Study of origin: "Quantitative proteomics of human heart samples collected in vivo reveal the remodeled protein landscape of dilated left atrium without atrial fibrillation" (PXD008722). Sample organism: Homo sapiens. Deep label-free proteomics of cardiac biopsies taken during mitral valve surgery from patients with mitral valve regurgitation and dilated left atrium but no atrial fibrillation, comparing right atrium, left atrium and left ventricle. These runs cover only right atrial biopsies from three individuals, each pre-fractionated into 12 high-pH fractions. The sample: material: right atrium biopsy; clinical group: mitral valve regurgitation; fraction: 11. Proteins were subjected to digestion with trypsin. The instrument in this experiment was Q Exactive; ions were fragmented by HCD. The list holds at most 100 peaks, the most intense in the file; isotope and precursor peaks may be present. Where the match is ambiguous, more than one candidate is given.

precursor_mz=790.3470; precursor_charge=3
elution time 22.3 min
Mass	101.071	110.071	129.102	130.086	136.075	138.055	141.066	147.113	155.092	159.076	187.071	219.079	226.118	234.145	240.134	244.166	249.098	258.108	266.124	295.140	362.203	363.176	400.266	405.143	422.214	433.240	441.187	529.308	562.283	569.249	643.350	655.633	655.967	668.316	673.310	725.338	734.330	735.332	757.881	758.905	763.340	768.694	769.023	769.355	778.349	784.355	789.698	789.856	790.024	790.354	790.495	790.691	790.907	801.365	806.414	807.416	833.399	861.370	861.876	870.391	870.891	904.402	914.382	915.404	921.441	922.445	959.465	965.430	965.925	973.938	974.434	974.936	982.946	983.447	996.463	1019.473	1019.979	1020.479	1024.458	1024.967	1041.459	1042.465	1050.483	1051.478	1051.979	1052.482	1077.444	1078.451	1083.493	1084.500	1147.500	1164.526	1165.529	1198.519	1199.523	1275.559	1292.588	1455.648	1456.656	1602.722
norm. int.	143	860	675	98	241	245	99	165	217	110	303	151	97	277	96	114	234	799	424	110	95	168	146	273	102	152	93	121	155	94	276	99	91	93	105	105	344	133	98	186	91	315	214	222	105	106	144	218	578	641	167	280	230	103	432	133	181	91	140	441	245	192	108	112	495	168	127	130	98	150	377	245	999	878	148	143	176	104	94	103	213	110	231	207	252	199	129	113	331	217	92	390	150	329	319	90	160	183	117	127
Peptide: ADAM(+15.99)PQHFYQNEDYNERPK
Probability: 0.99
Competing matches: none
Mods: oxidation on M4
Elemental formula: C102H145N29O35S
Explained intensity: 54%
Bond coverage: 16 of 18
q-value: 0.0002
Protein: Cardiomyopathy-associated protein 5 (CMYA5, Q8N3K9)
Location: 2510-2528
Neutral mass: 2368.019 Da
Residues whose order the peaks leave open: A1-D2, P5-Q6
Peak annotations: 982.946 -> y15^2+, 983.447 -> y15^2+ isotope, 110.071 -> imm H, 258.108 -> b3, 129.102 -> y1-H2O, 921.441 -> y7, 870.391 -> y13^2+, 806.414 -> y6, 1164.526 -> y9, 974.434 -> y15-NH3^2+, 187.071 -> b2, 643.350 -> y5, 405.143 -> b4, 974.936 -> y15-NH3^2+ isotope, 870.891 -> y13^2+ isotope, 136.075 -> imm Y, 1050.483 -> y8, 1051.478 -> y8 isotope, 1052.482 -> y8 2nd isotope, 1455.648 -> y11, 363.176 -> int(PQH), 922.445 -> y7 isotope, 147.113 -> y1, 1292.588 -> y10, 219.079 -> int(AM(+15.99)), 973.938 -> y15-H2O^2+, 1165.529 -> y9 isotope, 400.266 -> y3, 101.071 -> imm Q, 861.876 -> y13-NH3^2+, 807.416 -> y6 isotope, 1077.444 -> b9, 1602.722 -> y12, 529.308 -> y4, 1456.656 -> y11 isotope, 244.166 -> y2, 1078.451 -> b9 isotope, 159.076 -> a2, 914.382 -> b8, 673.310 -> int(PQHFY), 801.365 -> int(PQHFYQ), 130.086 -> y1-NH3, 226.118 -> int(PQ), 1147.500 -> y9-NH3, 1275.559 -> y10-NH3
Another precursor seems to contribute: HQGVM(+15.99)VGMGQKDSYVGDEAQSK (3+), giving 234.145 -> y2, 266.124 -> b2, 362.203 -> y3, 422.214 -> b4, 433.240 -> y4, 562.283 -> y5, 569.249 -> b5, 668.316 -> b6, 725.338 -> b7, 734.330 -> y7, 833.399 -> y8, 996.463 -> y9, 1041.459 -> b10, 1083.493 -> y10, 1198.519 -> y11